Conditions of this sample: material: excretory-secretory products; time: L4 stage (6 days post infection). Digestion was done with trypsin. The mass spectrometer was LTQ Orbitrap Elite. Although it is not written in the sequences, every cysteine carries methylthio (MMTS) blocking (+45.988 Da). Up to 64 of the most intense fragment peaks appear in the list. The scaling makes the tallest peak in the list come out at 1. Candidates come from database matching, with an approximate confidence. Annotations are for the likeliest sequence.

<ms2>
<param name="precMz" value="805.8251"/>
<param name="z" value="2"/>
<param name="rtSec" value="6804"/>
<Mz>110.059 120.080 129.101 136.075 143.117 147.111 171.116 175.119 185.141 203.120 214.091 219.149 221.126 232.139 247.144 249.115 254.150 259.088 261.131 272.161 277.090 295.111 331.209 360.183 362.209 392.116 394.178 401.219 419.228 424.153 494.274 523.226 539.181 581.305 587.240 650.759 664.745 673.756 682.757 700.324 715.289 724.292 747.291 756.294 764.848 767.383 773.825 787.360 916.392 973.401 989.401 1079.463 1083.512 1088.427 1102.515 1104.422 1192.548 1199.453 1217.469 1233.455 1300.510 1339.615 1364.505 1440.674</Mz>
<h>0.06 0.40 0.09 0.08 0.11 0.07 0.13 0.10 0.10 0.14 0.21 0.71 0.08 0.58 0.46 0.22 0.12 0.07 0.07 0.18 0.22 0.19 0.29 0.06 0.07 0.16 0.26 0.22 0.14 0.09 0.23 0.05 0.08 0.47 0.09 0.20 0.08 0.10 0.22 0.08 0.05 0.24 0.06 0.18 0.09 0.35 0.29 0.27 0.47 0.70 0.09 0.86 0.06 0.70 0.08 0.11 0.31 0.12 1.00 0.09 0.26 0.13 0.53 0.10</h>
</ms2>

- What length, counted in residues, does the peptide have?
  13 residues long.

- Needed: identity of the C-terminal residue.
  R (arginine).

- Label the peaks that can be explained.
  175.12 [y1], 232.14 [y2], 331.21 [y3], 494.27 [y4], 581.31 [y5], 767.38 [y6], 973.40 [y8], 1088.43 [y9], 1217.47 [y10], 1364.51 [y11], 682.76 [y11^2], 756.29 [y12^2], 247.14 [b2], 394.18 [b3], 523.23 [b4], 1199.45 [y10-H2O], 1300.51 [y11-CH4SO], 650.76 [y11-CH4SO^2], 673.76 [y11-H2O^2], 724.29 [y12-CH4SO^2], 747.29 [y12-H2O^2], 219.15 [a2], 773.83 [precursor-CH4SO^2], 295.11 [internal FM(ox)], 424.15 [internal FM(ox)E], 539.18 [internal FM(ox)ED], 120.08 [imm F], 136.08 [imm Y]

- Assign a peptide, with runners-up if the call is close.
  VFM(ox)EDGCWSYVGR, 99%

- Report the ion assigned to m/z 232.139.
  The m/z 232.139 peak is y2, meaning the last 2 residues (GR), charge 1+.